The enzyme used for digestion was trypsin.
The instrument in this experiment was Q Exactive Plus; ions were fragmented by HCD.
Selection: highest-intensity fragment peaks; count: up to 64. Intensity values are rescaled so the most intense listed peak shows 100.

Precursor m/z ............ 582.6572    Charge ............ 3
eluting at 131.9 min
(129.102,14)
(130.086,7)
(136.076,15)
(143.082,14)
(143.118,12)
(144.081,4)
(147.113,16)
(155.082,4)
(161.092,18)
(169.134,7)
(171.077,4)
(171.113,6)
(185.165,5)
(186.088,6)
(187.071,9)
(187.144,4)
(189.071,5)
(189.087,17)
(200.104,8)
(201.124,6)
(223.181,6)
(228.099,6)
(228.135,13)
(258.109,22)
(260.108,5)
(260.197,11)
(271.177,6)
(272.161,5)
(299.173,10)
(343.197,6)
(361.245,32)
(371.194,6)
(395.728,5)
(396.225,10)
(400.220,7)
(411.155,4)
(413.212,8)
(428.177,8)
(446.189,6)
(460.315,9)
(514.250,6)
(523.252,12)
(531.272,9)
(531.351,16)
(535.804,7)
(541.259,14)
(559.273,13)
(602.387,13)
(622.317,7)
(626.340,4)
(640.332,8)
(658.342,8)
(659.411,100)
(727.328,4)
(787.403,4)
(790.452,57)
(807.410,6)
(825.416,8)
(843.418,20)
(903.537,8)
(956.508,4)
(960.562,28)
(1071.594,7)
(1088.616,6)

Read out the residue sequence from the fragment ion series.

The neutral mass of the precursor (m/z 582.6572, 3+) is 1744.950 Da.

We read the y series from the C-terminus, starting from water plus a proton (19.018):
y1 147.113: +128.095 = K
y2 260.197: +113.084 = L/I
y3 361.245: +101.048 = T
y4 460.315: +99.070 = V
y5 531.351: +71.036 = A
y6 602.387: +71.036 = A
y7 659.411: +57.024 = G
y8 790.452: +131.041 = M
y9 903.537: +113.085 = L/I
y10 960.562: +57.025 = G
y11 1088.616: +128.054 = Q
Gap between the last y ion and the whole peptide (MH+): 657.34 = residues not identified by this step

Starting from a proton (1.007), the b series reads from the N-terminus:
b2 189.087: +188.080 = possibly G + M, or S + T (order not shown)
b? 446.189: +257.102 = possibly A + W, or E + Q (order not shown)
b? 559.273: +113.084 = L/I
b? 658.342: +99.069 = V
b? 843.418: +185.076 = possibly A + N, or G + Q (order not shown)
b? 956.508: +113.090 = L/I

These singly charged ions give only part of the sequence: [188.080 Da][257.102 Da]LVQGLMGAAVTLK. Read L as L or I.

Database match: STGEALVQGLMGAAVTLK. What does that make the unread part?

- ST: calculated 188.080, observed 188.080
- GEA: calculated 257.101, observed 257.102
Its calculated mass is 1744.939 Da, and the precursor gives 1744.950.

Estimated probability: 0.99
Fragment ions: {"129.102": "y1-H2O", "130.086": "y1-NH3", "143.082": "int(AA)", "143.118": "int(GL-CO)", "147.113": "y1", "161.092": "a2", "171.077": "b2-H2O", "171.113": "int(GL)", "186.088": "int(QG)", "187.071": "int(GE)", "189.071": "int(MG)", "189.087": "b2", "200.104": "int(GAA)", "201.124": "int(VT)", "228.099": "b3-H2O", "228.135": "int(VQ)", "258.109": "int(GEA)", "260.108": "int(MGA)", "260.197": "y2", "272.161": "int(AVT)", "299.173": "int(QGL)", "343.197": "int(AAVT)", "361.245": "y3", "371.194": "int(GEAL)", "395.728": "y8++", "428.177": "b5-H2O", "446.189": "b5", "460.315": "y4", "531.351": "y5", "535.804": "y11-H2O++", "541.259": "b6-H2O", "559.273": "b6", "602.387": "y6", "640.332": "b7-H2O", "658.342": "b7", "659.411": "y7", "790.452": "y8", "825.416": "b9-H2O", "843.418": "b9", "903.537": "y9", "956.508": "b10", "960.562": "y10", "1071.594": "y11-NH3", "1088.616": "y11"}